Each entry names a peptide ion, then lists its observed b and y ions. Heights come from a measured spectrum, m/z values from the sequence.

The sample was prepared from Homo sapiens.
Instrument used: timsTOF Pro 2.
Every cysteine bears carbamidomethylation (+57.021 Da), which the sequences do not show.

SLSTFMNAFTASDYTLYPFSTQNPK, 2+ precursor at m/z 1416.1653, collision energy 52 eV
Masse 587.315 Int. 95 (y5)
Masse 674.347 Int. 71 (y6)
Masse 781.355 Int. 18 (b7)
Masse 918.468 Int. 100 (y8)
Masse 1081.531 Int. 64 (y9)
Masse 1171.545 Int. 20 (b11)
Masse 1194.615 Int. 22 (y10)
Masse 1295.663 Int. 64 (y11)
Masse 1573.753 Int. 64 (y13)
Masse 1660.785 Int. 20 (y14)

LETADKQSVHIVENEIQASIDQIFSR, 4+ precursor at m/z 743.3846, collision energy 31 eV
Masse 243.134 Int. 27 (b2)
Masse 262.151 Int. 29 (y2)
Masse 409.219 Int. 13 (y3)
Masse 483.256 Int. 44 (y8^2)
Masse 518.775 Int. 54 (y9^2)
Masse 522.303 Int. 40 (y4)
Masse 530.246 Int. 13 (b5)
Masse 555.283 Int. 13 (b10^2)
Masse 582.804 Int. 10 (y10^2)
Masse 639.346 Int. 25 (y11^2)
Masse 650.362 Int. 43 (y5)
Masse 661.359 Int. 40 (b12^2)
Masse 765.389 Int. 78 (y6)
Masse 782.902 Int. 30 (b14^2)
Masse 847.423 Int. 100 (b15^2)
Masse 878.473 Int. 13 (y7)
Masse 903.965 Int. 27 (b16^2)
Masse 965.505 Int. 44 (y8)
Masse 967.995 Int. 25 (b17^2)
Masse 972.500 Int. 10 (b9)
Masse 1036.542 Int. 57 (y9)
Masse 1047.029 Int. 39 (b19^2)
Masse 1109.559 Int. 21 (b10)
Masse 1164.601 Int. 22 (y10)
Masse 1277.685 Int. 11 (y11)

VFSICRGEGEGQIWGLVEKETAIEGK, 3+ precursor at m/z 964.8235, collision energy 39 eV
Masse 333.177 Int. 81 (y3)
Masse 438.245 Int. 100 (y8^2)
Masse 446.261 Int. 54 (y4)
Masse 552.301 Int. 50 (y10^2)
Masse 660.804 Int. 21 (b12^2)
Masse 747.388 Int. 21 (y7)
Masse 820.413 Int. 73 (b7)
Masse 838.896 Int. 21 (b15^2)
Masse 875.483 Int. 50 (y8)
Masse 949.456 Int. 88 (b8)
Masse 972.507 Int. 56 (y18^2)
Masse 1004.526 Int. 83 (y9)
Masse 1065.539 Int. 54 (y20^2)
Masse 1138.062 Int. 27 (b20^2)
Masse 1273.700 Int. 54 (y12)
Masse 1320.600 Int. 21 (b12)
Masse 1345.168 Int. 46 (b24^2)
Masse 1373.679 Int. 52 (b25^2)
Masse 1459.779 Int. 23 (y13)

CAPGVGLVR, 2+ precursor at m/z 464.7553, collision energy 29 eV
Masse 274.187 Int. 28 (y2)
Masse 329.128 Int. 10 (b3)
Masse 387.271 Int. 11 (y3)
Masse 444.293 Int. 35 (y4)
Masse 543.361 Int. 30 (y5)
Masse 600.383 Int. 43 (y6)
Masse 697.436 Int. 100 (y7)
Masse 768.473 Int. 5 (y8)

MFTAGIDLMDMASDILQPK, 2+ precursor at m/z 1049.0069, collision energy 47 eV
Masse 244.166 Int. 47 (y2)
Masse 279.116 Int. 62 (b2)
Masse 372.224 Int. 51 (y3)
Masse 380.164 Int. 39 (b3)
Masse 451.201 Int. 16 (b4)
Masse 485.308 Int. 28 (y4)
Masse 508.222 Int. 59 (b5)
Masse 598.392 Int. 57 (y5)
Masse 621.307 Int. 100 (b6)
Masse 713.419 Int. 37 (y6)
Masse 736.333 Int. 32 (b7)
Masse 800.451 Int. 50 (y7)
Masse 849.417 Int. 21 (b8)
Masse 871.488 Int. 24 (y8)
Masse 980.458 Int. 12 (b9)
Masse 1002.529 Int. 33 (y9)
Masse 1095.485 Int. 20 (b10)
Masse 1117.556 Int. 17 (y10)
Masse 1248.596 Int. 50 (y11)
Masse 1297.562 Int. 24 (b12)
Masse 1361.680 Int. 29 (y12)
Masse 1384.595 Int. 20 (b13)
Masse 1476.707 Int. 36 (y13)
Masse 1499.621 Int. 6 (b14)
Masse 1589.791 Int. 6 (y14)
Masse 1612.706 Int. 24 (b15)
Masse 1646.813 Int. 18 (y15)

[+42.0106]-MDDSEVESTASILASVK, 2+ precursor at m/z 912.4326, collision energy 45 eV
Masse 246.181 Int. 53 (y2)
Masse 289.085 Int. 100 (b2)
Masse 333.213 Int. 11 (y3)
Masse 404.112 Int. 46 (b3)
Masse 404.250 Int. 57 (y4)
Masse 491.144 Int. 100 (b4)
Masse 517.334 Int. 98 (y5)
Masse 620.187 Int. 58 (b5)
Masse 630.419 Int. 25 (y6)
Masse 717.451 Int. 46 (y7)
Masse 719.255 Int. 44 (b6)
Masse 788.488 Int. 63 (y8)
Masse 848.298 Int. 42 (b7)
Masse 889.535 Int. 9 (y9)
Masse 976.567 Int. 53 (y10)
Masse 1105.610 Int. 80 (y11)
Masse 1107.415 Int. 10 (b10)
Masse 1204.678 Int. 91 (y12)
Masse 1333.721 Int. 21 (y13)
Masse 1420.615 Int. 35 (b13)
Masse 1420.753 Int. 10 (y14)

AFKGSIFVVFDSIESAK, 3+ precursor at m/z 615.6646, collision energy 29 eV
Masse 434.225 Int. 76 (y4)
Masse 547.309 Int. 100 (y5)
Masse 604.345 Int. 14 (b6)
Masse 634.341 Int. 59 (y6)
Masse 749.368 Int. 39 (y7)
Masse 751.414 Int. 73 (b7)
Masse 814.422 Int. 36 (b15^2)
Masse 850.482 Int. 16 (b8)
Masse 896.436 Int. 67 (y8)
Masse 949.551 Int. 63 (b9)
Masse 995.504 Int. 93 (y9)
Masse 1094.573 Int. 14 (y10)